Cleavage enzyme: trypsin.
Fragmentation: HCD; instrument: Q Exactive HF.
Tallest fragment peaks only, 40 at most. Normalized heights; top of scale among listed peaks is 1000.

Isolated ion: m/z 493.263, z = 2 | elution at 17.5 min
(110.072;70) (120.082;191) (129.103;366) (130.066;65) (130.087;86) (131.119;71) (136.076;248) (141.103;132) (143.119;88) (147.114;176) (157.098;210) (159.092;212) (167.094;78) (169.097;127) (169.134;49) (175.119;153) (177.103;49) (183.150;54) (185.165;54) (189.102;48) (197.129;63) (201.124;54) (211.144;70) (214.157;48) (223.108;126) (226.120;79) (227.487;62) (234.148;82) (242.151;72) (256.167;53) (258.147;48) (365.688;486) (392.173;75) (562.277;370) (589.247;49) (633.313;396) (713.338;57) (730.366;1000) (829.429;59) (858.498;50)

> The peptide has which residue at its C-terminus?
Arginine, R.

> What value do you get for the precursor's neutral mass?
In daltons, 984.511, from (m/z − 1.00728) × 2.

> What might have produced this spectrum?
GVVPAGLGC[Carbamidomethyl]R (confidence 0.99)

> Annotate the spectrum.
730.366: y7, 365.688: y7 2+, 633.313: y6, 562.277: y5, 129.103: a2, 157.098: b2, 175.119: y1, 141.103: int. PA-CO, 169.097: int. PA, 226.120: int. PAG, 392.173: y3, 242.151: int. AGL, 197.129: int. VP, 829.429: y8, 713.338: y7-NH3, 256.167: b3, 169.134: int. VP-CO

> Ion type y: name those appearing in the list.
y1, y3, y5, y6, y7 and y8.